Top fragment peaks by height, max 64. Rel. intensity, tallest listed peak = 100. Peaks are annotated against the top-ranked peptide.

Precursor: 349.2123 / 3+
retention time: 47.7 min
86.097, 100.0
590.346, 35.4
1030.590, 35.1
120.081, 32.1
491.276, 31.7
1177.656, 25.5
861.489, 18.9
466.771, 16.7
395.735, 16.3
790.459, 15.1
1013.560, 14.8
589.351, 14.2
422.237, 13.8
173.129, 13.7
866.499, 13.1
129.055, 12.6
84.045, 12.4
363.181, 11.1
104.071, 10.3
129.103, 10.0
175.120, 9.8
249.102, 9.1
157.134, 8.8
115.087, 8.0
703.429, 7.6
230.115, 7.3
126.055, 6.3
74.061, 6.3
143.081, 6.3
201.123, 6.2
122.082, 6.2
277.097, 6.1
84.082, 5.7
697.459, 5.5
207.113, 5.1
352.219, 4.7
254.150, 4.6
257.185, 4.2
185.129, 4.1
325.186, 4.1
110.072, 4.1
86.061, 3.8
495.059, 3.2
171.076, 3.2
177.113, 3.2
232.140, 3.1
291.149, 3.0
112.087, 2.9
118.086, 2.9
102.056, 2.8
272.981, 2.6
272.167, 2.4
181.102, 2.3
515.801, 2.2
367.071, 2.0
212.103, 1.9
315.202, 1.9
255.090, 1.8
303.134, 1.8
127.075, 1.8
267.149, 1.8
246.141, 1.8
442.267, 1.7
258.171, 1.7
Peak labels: y1 +R (175.120), y2 +G (232.140), y3 +M (363.181), y4 +K (491.276), y4++ (246.141), y5 +V (590.346), y6 +L (703.429), y6++ (352.219), y7 +S (790.459), y7++ (395.735), y8 +A (861.489), y9++ +A (466.771), b2 +IA (185.129), b4-H2O (325.186), a2 (157.134), internal AA-CO (115.087), internal AA (143.081), internal SL-CO (173.129), internal SL (201.123), internal AAS-H2O (212.103), internal AAS (230.115), K-NH3 immonium (84.082), L/I immonium (86.097), R-NH3 immonium (112.087)
Interpretation: IAASLVKMGR
Conf.: almost certain
Modified residues: none; Monoisotopic mass: 1044.6114 Da; Share of listed intensity explained: 53%; Bonds covered: 9 of 9; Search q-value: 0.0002; Species: Homo sapiens; Order not shown by the fragments: none

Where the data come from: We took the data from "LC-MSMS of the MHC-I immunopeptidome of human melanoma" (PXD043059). In terms of species, the sample is from Homo sapiens. Sample conditions: extract: MHC class I immunoprecipitated peptides. Measurement was carried out with no protease digestion. Instrument: orbitrap.